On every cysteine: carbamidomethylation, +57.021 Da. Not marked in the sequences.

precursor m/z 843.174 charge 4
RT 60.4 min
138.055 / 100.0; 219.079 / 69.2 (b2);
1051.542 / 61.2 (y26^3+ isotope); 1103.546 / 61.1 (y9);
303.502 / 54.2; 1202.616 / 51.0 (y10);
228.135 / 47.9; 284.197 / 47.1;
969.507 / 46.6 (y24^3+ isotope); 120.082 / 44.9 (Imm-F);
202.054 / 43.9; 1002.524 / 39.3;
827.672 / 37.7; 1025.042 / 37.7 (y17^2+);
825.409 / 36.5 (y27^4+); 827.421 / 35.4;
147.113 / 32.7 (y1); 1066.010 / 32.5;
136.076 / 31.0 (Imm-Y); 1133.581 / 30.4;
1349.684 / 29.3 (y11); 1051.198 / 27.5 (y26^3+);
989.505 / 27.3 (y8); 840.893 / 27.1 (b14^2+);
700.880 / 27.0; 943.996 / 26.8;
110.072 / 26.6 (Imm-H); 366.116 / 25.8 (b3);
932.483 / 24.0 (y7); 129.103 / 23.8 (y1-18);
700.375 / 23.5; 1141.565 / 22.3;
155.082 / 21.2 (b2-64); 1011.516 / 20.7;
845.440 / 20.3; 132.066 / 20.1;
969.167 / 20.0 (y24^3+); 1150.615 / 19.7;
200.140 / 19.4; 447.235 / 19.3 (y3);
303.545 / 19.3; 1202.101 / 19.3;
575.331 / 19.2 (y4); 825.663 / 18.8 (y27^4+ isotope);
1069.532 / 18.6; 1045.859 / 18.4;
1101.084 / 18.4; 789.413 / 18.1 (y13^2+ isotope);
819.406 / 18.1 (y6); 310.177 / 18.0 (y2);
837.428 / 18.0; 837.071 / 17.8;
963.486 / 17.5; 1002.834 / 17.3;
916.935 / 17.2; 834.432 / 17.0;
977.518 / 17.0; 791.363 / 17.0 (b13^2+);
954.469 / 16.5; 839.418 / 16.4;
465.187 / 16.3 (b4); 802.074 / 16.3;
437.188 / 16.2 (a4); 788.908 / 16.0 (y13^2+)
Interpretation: AM(ox)M(ox)VLNYLHTDPYVINLFVNGIEDKHYK (prob. 0.99)
Chemical formula: C154H233N37O44S2; Share of listed intensity explained: 49%; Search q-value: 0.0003; Source protein: ABC transporter substrate-binding protein (KB449_19570, A0ABT6TMN1); Residues whose order the peaks leave open: L5-D11, P12-Y13, N16-L17, E23-D24

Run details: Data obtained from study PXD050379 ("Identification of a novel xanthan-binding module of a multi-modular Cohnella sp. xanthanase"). This sample is of Cohnella sp. origin. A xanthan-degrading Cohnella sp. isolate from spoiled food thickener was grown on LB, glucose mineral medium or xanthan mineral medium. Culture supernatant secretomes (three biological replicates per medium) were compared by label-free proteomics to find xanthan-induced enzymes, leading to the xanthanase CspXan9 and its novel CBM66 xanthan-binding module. Sample conditions: strain: 56 VKM B-36720; genome: JAZDQE000000000; material: culture supernatant (secretome); extract: in-gel tryptic digest. Proteins were digested with trypsin. Acquired on Q Exactive HF with HCD.